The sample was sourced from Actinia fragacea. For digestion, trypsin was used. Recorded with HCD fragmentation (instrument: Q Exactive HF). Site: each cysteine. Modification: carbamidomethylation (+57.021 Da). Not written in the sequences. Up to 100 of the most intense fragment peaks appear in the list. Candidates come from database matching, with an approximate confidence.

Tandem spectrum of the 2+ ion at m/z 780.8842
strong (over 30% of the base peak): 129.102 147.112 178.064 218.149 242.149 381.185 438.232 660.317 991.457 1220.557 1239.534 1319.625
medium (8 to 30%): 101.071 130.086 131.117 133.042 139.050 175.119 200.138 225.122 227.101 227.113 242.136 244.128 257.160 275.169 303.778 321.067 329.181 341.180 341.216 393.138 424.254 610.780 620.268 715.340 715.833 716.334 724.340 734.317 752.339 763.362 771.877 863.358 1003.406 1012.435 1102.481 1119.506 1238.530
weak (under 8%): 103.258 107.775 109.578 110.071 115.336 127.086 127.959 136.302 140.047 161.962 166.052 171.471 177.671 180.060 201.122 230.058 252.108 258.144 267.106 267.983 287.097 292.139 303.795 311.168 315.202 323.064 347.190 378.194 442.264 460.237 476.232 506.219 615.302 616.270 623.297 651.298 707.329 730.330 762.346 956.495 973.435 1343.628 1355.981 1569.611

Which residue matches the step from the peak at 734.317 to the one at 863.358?
It works out to 129.041, which fits glutamate (E) (residue mass 129.043).

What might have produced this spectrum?
LQVTQKEEEEEAK [almost certain, 99%]

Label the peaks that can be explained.
147.11 (y(1)), 218.15 (y(2)), 347.19 (y(3)), 476.23 (y(4)), 734.32 (y(6)), 863.36 (y(7)), 991.46 (y(8)), 1119.51 (y(9)), 1220.56 (y(10)), 610.78 (y(10)^2+), 1319.63 (y(11)), 660.32 (y(11)^2+), 724.34 (y(12)^2+), 242.15 (b(2)), 341.22 (b(3)), 442.26 (b(4)), 956.50 (b(8)), 1343.63 (b(11)), 129.10 (y(1)-H2O), 130.09 (y(1)-NH3), 200.14 (y(2)-H2O), 201.12 (y(2)-NH3), 329.18 (y(3)-H2O), 973.44 (y(8)-H2O), 1102.48 (y(9)-NH3), 715.34 (y(12)-H2O^2+), 715.83 (y(12)-NH3^2+), 225.12 (b(2)-NH3), 424.25 (b(4)-H2O), 771.88 (parent-H2O^2+), 257.16 (int QK), 258.14 (int KE), 101.07 (imm Q)

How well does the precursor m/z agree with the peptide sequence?
m/z (calc) = 780.8912; error = -9.0 ppm.

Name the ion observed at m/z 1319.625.
The peak at m/z 1319.625 comes from y(11), that is, the last 11 residues (VTQKEEEEEAK), charge 1+.

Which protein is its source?
Radixin-like (LOC116303169, A0A6P8INA7, Actinia tenebrosa), residues 460 to 472 (not unique: other genes encoding it, 1).